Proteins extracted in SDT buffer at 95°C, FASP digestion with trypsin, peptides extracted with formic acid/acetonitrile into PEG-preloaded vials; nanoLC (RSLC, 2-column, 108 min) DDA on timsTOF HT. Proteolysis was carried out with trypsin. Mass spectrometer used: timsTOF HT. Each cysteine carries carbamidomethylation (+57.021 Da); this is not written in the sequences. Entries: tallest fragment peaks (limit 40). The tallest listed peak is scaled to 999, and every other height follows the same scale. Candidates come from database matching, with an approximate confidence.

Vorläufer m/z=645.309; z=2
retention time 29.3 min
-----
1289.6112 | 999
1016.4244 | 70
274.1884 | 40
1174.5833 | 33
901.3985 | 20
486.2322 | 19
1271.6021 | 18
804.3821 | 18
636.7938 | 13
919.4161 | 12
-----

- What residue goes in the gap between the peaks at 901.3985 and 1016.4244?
  Delta = 115.0259; match: aspartate (D) (residue mass 115.0269).

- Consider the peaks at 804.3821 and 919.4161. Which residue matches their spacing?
  The peaks are 115.0340 apart, matching aspartate (D) with residue mass 115.0269.

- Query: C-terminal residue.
  Arginine, R.

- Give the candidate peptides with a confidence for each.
  DRVDNSVDDVR (confidence 99%)

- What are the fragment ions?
  y2 at 274.1884; y7 at 804.3821; y8 at 919.4161; y10 at 1174.5833; b4 at 486.2322; b8 at 901.3985; b9 at 1016.4244; precursor-NH3^2+ at 636.7938; precursor at 1289.6112

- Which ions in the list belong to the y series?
  y2, y7, y8 and y10.